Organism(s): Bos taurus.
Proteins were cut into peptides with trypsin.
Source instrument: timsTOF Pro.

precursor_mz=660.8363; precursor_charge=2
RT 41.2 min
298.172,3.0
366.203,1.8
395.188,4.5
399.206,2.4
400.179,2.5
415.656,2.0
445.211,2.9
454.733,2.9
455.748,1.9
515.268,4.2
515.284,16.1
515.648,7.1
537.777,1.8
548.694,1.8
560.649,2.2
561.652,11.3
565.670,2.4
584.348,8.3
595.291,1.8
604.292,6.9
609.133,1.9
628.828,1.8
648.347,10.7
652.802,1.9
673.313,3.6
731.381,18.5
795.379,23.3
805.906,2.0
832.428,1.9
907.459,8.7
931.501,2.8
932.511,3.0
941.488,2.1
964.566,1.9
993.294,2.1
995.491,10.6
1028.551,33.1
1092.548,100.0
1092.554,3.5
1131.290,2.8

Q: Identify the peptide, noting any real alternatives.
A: IDPSIM[Oxidation]GGM[Oxidation]IVR
How sure: 0.99

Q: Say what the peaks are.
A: 648.347: y6, 795.379: y7, 454.733: y8²⁺, 995.491: y9, 1092.554: y10, 604.292: y11²⁺, 673.313: b6, 584.348: y6-CH4SO, 731.381: y7-CH4SO, 931.501: y9-CH4SO, 1028.551: y10-CH4SO, 537.777: y10-H2O²⁺, 595.291: y11-H2O²⁺, 395.188: b4-H2O, 298.172: a3, 628.828: parent-CH4SO²⁺, 445.211: int(PSIM[Oxidation]), 932.511: y9-CH4SO 13C

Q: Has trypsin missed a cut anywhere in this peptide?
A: No site was missed.

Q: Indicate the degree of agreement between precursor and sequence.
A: The calculated m/z is 660.8361, so the error is +0.2 ppm.

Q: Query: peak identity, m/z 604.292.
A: The ion y11²⁺ gives the peak at m/z 604.292; it corresponds to the last 11 residues (DPSIMGGMIVR), charge 2+.

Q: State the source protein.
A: ATP synthase peripheral stalk subunit OSCP, mitochondrial (ATP5PO, P13621), residues 177 to 188.